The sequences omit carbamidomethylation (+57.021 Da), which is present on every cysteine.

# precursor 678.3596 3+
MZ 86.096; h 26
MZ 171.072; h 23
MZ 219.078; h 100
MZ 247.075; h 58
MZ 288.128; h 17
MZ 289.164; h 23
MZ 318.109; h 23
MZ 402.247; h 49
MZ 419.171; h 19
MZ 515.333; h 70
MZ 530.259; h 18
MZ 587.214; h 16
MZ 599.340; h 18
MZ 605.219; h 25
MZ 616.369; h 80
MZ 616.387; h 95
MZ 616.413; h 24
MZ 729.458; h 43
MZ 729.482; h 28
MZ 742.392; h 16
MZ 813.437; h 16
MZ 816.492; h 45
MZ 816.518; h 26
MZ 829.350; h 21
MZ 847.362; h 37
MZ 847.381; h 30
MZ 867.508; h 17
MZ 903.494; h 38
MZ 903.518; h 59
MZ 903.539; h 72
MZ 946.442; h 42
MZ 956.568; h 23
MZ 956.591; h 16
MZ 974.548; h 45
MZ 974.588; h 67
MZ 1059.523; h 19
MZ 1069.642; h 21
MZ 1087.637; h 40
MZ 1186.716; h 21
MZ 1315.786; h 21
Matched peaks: 219.078 -> a(2), 616.369 -> y(5), 515.333 -> y(4), 903.518 -> y(8), 247.075 -> b(2), 402.247 -> y(3), 816.492 -> y(7), 974.548 -> y(9), 729.458 -> y(6), 1087.637 -> y(10), 847.362 -> b(8), 86.096 -> imm. L/I, 605.219 -> b(6), 956.568 -> y(9)-H2O, 289.164 -> y(2), 318.109 -> b(3), 1069.642 -> y(10)-H2O, 829.350 -> b(8)-H2O, 1186.716 -> y(11), 1059.523 -> b(10), 599.340 -> y(5)-NH3, 587.214 -> b(6)-H2O
Candidate sequences:
1. DMATGEIEVLASSLTIINR, probability 99%
Monoisotopic mass: 2032.0511 Da | Precursor error: +2.9 ppm | Explained intensity: 60% | Measured neutral mass: 2032.057 Da | Order taken from the database: D1-M2, T4-E6, I7-E8, N18-R19

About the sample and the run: The sample was sourced from Escherichia coli. The sample: extract: phosphopeptide enrichment. Protease for the digest: trypsin. The instrument was TripleTOF 5600.